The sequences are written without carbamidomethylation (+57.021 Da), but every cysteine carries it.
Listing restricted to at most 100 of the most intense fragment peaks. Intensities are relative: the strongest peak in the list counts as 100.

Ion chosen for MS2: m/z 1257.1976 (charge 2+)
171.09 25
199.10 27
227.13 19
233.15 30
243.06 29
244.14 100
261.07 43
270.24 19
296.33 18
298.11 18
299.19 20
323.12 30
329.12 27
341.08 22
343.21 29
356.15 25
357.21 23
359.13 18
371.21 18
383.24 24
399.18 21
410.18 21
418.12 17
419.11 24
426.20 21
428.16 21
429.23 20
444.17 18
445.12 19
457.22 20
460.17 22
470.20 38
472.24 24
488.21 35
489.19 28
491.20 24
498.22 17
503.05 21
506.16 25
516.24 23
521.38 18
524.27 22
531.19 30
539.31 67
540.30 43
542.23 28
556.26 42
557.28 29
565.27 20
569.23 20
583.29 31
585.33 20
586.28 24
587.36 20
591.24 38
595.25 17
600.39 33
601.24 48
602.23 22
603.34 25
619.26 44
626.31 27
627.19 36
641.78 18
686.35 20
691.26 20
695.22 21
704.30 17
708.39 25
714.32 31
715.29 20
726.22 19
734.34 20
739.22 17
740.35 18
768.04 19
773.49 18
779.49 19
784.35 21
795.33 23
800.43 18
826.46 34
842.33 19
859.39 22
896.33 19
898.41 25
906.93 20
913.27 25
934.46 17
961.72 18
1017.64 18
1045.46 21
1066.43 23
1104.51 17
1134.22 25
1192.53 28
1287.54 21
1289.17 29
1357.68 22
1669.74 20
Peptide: IEAGTFLIAGAITNSDISISPVVPK, fairly confident, 90%
Modified residues: none
Formula: C114H189N27O36
Monoisotopic mass: 2512.3789 Da
Mass error: +0.7 ppm
Share of listed intensity explained: 25%
Backbone bonds with an ion: 9 of 24
Protein match: UDP-N-acetylglucosamine 1-carboxyvinyltransferase (murA, Q10ZM1)
Protein positions: 267-291
Organism: Trichodesmium erythraeum
Neutral mass: 2512.381 Da
Order not fixed by the main ion series: I1-E2, A3-G4, L7-I17, S18-I19, P21-V22, P24-K25
Peak identities: 244.14: y2; 539.31: y5; 601.24: b6-H2O; 619.26: b6; 591.24: a6; 826.46: y8; 714.32: b7-H2O; 343.21: y3; 243.06: b2; 626.31: y6; 898.41: b9-H2O; 472.24: b5; 602.23: b6-H2O isotope; 1669.74: b17-H2O; 227.13: y2-NH3; 371.21: b4; 521.38: y5-H2O; 444.17: a5; 704.30: a7

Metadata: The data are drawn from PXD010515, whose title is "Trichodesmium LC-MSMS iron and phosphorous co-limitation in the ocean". Species sampled: Trichodesmium erythraeum IMS101. Sample conditions: strain: IMS101. The enzyme used for digestion was trypsin. The mass spectrometer used for acquisition was Orbitrap Fusion. Fragment tolerance: 0.5 m/z.